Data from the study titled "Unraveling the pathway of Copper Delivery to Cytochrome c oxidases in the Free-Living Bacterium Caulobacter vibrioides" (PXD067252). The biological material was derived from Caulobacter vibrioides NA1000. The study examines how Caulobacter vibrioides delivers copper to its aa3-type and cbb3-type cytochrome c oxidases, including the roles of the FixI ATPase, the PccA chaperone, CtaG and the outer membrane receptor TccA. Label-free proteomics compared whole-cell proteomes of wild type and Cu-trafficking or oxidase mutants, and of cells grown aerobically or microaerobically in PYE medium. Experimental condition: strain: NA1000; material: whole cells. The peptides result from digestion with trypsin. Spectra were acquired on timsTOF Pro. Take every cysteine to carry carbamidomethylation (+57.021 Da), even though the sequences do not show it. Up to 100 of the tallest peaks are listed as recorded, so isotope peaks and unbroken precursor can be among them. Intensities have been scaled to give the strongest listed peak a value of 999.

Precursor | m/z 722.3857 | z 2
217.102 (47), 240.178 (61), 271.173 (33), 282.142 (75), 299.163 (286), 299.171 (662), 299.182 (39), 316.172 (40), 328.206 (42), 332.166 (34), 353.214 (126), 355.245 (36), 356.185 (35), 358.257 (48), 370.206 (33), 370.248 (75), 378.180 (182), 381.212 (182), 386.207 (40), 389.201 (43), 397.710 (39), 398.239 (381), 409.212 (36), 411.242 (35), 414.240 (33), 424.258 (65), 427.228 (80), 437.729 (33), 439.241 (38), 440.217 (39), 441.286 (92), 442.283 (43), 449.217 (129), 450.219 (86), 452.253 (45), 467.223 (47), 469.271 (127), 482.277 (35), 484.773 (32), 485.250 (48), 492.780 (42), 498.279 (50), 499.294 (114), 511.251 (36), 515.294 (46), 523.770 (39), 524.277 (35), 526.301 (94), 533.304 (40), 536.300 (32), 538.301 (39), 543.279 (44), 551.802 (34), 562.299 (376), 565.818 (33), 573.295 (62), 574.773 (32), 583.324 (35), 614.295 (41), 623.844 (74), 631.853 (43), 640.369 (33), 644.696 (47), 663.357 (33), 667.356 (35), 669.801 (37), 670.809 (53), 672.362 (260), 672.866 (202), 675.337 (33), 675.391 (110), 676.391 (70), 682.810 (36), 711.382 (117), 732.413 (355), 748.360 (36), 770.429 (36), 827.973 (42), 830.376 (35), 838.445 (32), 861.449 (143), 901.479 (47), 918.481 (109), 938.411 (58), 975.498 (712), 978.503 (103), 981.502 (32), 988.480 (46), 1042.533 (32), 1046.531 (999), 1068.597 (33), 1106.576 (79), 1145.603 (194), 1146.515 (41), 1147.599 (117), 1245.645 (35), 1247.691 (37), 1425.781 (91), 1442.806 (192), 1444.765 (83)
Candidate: ANLVAGGEGLIACAK, probability 99%
PTMs: only the fixed ones | Chemical formula: C61H106N18O20S | Calculated monoisotopic mass: 1442.7551 Da | Mass error: +1.2 ppm | Intensity explained: 53% | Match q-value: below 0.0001 | Protein: Sensor protein DivL (divL, Q9RQQ9) | Protein's organism: Caulobacter vibrioides
Peaks accounted for: 271.173: a3, 282.142: b3-NH3, 299.171: b3, 370.248: a4, 378.180: y3, 381.212: b4-NH3, 398.239: b4, 449.217: y4, 452.253: b5-NH3, 469.271: b5, 523.770: y11²⁺, 526.301: b6, 562.299: y5, 573.295: y12²⁺, 583.324: b7, 675.391: y6, 676.391: y6 M+1, 732.413: y7, 861.449: y8, 918.481: y9, 975.498: y10, 1046.531: y11, 1145.603: y12